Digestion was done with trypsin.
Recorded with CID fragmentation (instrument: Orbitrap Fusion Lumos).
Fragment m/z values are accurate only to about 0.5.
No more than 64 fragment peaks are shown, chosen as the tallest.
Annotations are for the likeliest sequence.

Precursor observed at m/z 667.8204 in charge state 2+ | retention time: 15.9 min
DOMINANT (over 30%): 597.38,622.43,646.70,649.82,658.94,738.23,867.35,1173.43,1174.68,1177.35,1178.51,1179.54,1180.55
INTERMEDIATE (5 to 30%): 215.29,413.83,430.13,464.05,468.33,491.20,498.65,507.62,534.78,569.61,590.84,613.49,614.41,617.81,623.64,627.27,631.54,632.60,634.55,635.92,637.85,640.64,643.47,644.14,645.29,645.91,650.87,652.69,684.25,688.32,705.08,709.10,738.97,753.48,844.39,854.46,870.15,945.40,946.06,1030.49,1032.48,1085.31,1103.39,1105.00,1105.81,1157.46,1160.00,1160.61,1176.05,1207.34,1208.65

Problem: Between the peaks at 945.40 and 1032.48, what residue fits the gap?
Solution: The gap comes to 87.08. The residue that fits is serine (S), residue mass 87.03.

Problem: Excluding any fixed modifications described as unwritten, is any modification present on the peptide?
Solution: Yes, a TMTpro tag on the N-terminus and carbamidomethylation on C4.

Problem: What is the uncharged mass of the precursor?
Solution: Using (m/z − 1.00728) × 2, the mass is 1333.626 Da.

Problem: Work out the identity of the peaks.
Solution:
491.20  y5
738.23  y7 +SC[Carbamidomethyl]
867.35  y8 +E
468.33  b1 +[TMTpro]-Y
597.38  b2 +E
684.25  b3 +S
844.39  b4 +C[Carbamidomethyl]
945.40  b5 +T
1032.48  b6 +S
1103.39  b7 +A
1160.61  b8 +G
1085.31  b7-H2O
658.94  precursor-H2O 2+

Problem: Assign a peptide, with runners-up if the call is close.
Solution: [TMTpro]-YESC[Carbamidomethyl]TSAGR
P(correct): 99%

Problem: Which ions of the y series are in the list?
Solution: y5, y7 and y8.

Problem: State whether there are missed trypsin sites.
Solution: None present.

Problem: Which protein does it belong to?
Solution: 72 kDa type IV collagenase (MMP2, P08253), residues 360 to 368.